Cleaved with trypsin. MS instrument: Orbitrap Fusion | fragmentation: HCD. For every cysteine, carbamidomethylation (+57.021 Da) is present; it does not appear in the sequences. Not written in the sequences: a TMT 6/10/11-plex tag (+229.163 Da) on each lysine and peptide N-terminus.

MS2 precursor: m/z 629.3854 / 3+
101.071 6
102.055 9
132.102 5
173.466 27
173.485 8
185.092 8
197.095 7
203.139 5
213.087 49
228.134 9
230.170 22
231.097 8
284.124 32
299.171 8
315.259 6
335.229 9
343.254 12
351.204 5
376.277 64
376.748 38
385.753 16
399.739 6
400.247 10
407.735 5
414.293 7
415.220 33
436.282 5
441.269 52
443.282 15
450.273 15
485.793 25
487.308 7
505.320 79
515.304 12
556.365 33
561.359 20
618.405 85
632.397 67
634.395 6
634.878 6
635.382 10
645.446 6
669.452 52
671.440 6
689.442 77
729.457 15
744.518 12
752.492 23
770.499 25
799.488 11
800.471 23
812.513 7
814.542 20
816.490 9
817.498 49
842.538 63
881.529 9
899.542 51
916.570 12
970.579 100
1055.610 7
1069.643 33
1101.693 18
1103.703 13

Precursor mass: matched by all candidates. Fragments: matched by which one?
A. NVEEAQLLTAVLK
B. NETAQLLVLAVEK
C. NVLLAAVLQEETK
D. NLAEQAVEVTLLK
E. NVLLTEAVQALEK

Final answer: E, NVLLTEAVQALEK.

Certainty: 99%
What each peak is:
101.071,Imm-Q
102.055,Imm-E
213.087,int(TE-H2O)
228.134,int(VQ)
230.170,intact tag
231.097,int(TE)
299.171,int(AVQ)
376.277,y1
400.247,y5-H2O++
415.220,int(LTEA)
443.282,b2
450.273,y6-NH3++
485.793,y7-NH3++
487.308,y2-H2O
505.320,y2
556.365,b3
618.405,y3
669.452,b4
689.442,y4
752.492,b5-H2O
770.499,b5
799.488,y5-H2O
800.471,y5-NH3
817.498,y5
881.529,b6-H2O
899.542,b6
916.570,y6
970.579,b7
1069.643,b8